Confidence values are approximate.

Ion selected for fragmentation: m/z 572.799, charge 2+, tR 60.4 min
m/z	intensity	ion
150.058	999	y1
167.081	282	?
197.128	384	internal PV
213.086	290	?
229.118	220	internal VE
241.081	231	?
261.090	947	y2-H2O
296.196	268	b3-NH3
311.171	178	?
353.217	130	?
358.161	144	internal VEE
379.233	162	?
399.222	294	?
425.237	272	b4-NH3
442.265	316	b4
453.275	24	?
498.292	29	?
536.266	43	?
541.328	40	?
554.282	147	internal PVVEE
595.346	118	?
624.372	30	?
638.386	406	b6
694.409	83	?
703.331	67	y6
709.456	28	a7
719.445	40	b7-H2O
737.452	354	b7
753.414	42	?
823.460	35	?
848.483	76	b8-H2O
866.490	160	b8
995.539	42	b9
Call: AKIEPVVEEM (0.99)
Elemental formula: C50H85N11O17S
Calculated monoisotopic mass: 1143.5846 Da
Cleavages seen: 5 of 9
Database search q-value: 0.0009
Neutral mass: 1143.583 Da
Specificity: one end was not made by the enzyme

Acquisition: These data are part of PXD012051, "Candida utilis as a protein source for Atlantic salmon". Sample from Salmo salar. Conditions of this sample: material: blood plasma. Enzyme: trypsin. The mass spectrometer was Q Exactive.